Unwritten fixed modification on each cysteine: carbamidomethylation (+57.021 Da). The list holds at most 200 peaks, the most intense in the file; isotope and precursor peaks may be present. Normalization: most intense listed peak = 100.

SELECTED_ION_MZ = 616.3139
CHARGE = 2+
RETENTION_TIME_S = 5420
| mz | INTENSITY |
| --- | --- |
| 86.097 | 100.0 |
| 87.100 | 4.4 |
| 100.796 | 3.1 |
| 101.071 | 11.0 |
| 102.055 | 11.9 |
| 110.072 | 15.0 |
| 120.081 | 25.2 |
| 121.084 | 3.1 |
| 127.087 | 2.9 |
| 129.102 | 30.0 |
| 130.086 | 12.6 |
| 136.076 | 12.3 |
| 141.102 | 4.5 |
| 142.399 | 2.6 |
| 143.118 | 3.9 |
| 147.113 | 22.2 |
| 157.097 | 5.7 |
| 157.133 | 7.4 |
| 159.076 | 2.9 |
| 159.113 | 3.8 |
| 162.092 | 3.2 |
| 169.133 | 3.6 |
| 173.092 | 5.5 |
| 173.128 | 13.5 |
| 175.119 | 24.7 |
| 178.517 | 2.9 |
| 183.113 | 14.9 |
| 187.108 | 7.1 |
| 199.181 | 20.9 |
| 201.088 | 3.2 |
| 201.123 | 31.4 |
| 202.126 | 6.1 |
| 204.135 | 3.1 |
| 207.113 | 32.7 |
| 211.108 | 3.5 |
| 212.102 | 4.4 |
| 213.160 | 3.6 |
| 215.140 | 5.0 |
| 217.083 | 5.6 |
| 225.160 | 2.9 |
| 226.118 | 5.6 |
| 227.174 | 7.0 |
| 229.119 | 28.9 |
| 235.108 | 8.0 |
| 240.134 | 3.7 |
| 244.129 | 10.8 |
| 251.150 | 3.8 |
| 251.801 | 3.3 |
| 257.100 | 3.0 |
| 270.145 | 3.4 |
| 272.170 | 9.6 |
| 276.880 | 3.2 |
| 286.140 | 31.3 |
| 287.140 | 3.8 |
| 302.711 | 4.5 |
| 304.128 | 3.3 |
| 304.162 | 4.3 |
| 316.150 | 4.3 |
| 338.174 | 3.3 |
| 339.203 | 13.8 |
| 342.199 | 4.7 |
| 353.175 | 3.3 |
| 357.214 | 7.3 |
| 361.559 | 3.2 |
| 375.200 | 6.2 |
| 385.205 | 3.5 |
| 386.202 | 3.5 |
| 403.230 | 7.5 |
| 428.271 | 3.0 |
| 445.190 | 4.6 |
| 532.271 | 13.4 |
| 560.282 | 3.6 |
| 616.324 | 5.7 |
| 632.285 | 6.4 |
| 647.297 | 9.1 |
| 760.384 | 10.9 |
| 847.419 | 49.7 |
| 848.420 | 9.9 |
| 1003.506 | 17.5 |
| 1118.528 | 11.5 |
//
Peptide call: LDGVSLDEVER
P(correct): 99%
Mods: none | Chemical formula: C51H86N14O21 | Calculated monoisotopic mass: 1230.6092 Da | Mass error: +3.3 ppm | Backbone bonds with an ion: 10 of 10 | Protein match: Beta-ureidopropionase (upb-1, Q19437) | Residues: 19-29 | Taxon: Caenorhabditis elegans
Annotation:
m/z 175.119: y1 +R
m/z 304.162: y2 +E
m/z 403.230: y3 +V
m/z 532.271: y4 +E
m/z 647.297: y5 +D
m/z 760.384: y6 +L
m/z 847.419: y7 +S
m/z 1003.506: y9 +GV
m/z 1118.528: y10 +D
m/z 229.119: b2 +LD
m/z 286.140: b3 +G
m/z 385.205: b4 +V
m/z 287.140: y2-17
m/z 386.202: y3-17
m/z 211.108: b2-18
m/z 201.123: a2
m/z 357.214: a4
m/z 129.102: int(GV-28)
m/z 157.097: int(GV)
m/z 159.113: int(VS-28)
m/z 187.108: int(VS)
m/z 226.118: int(GVS-18)
m/z 244.129: int(GVS)
m/z 316.150: int(SLD)
m/z 445.190: int(SLDE)
m/z 86.097: imm. L/I
m/z 102.055: imm. E
m/z 87.100: imm. L/I 13C
m/z 202.126: a2 13C
m/z 848.420: y7 13C

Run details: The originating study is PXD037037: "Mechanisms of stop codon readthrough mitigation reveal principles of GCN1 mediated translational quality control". The study covers Caenorhabditis elegans and Homo sapiens. The protease here was trypsin. For these measurements the instrument was Q Exactive HF and fragmentation was done by HCD.